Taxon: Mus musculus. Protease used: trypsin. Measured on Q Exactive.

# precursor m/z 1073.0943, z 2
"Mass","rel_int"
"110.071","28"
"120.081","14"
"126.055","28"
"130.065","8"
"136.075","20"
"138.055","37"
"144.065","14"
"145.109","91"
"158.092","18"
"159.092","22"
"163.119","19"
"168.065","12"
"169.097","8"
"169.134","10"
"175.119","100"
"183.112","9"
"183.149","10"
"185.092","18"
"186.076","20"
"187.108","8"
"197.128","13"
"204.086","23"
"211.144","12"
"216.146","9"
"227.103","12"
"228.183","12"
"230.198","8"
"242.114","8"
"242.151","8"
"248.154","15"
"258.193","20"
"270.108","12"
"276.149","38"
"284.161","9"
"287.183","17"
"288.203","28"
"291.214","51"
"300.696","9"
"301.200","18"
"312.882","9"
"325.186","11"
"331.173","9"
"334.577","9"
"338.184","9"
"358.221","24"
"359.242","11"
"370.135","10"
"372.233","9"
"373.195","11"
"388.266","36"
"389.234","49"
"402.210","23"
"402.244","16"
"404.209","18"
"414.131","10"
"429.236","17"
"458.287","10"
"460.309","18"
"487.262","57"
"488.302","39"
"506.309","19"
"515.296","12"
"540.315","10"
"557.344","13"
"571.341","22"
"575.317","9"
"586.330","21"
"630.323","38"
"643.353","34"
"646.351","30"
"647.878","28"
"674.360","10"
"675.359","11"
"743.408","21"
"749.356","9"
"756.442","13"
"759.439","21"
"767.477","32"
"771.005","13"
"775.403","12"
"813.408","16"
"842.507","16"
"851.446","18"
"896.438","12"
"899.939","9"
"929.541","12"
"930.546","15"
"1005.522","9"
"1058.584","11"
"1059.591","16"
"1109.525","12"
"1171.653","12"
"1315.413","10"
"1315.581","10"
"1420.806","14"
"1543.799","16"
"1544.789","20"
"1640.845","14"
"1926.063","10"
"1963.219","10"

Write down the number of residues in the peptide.
17 residues long.

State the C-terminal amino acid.
It is arginine (R).

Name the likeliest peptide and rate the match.
[iTRAQ4plex]-MLVTFDEELRPLPVSVR
How sure: very high, 99%

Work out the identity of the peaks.
120.081 imm F | 145.109 tag ion | 158.092 y1-NH3 | 175.119 y1 | 248.154 a1 | 276.149 b1 | 284.161 internal-PVS | 389.234 b2 | 460.309 a3 | 488.302 b3 | 540.315 y5-NH3 | 557.344 y5 | 571.341 b4-H2O | 647.878 y11++ | 767.477 y7 | 851.446 b6 | 1109.525 b8

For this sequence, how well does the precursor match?
The theoretical value, m/z 1073.0965, yields a relative error of -2.1 ppm.

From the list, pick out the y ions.
y1, y5, y7 and y11.

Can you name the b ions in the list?
b1, b2, b3, b6 and b8.